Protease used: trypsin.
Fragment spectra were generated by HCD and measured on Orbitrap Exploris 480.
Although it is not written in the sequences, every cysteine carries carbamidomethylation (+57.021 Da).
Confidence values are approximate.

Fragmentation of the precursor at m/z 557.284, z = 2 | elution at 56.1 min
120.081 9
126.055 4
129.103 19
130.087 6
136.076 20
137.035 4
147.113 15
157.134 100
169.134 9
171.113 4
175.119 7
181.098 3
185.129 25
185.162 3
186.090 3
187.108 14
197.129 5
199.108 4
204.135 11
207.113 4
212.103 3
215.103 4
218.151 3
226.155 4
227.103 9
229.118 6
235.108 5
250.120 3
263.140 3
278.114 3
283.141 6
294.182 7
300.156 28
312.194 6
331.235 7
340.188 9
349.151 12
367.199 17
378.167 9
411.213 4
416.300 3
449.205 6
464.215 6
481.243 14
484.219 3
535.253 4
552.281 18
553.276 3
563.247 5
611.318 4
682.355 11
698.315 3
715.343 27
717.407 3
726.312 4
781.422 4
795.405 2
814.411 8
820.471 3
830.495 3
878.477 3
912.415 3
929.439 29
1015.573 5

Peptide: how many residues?
10 residues in total.

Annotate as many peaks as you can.
y1 at 147.113, y2 at 204.135, y3 at 367.199, y4 at 481.243, y5 at 552.281, y6 at 715.343, y7 at 814.411, y8 at 929.439, b2 at 185.129, b3 at 300.156, y1-H2O at 129.103, y1-NH3 at 130.087, y2-NH3 at 187.108, y4-NH3 at 464.215, y5-NH3 at 535.253, y6-NH3 at 698.315, y8-NH3 at 912.415, a2 at 157.134, int(YA-CO) at 207.113, int(DV) at 215.103, int(ID) at 229.118, int(YA) at 235.108, int(NY-CO) at 250.120, int(VY) at 263.140, int(NY) at 278.114, int(YAN) at 349.151, int(DVY) at 378.167, int(DVYA) at 449.205, immonium Y at 136.076

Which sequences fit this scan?
#1 AIDVYANYGK	99%

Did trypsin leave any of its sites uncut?
No missed sites.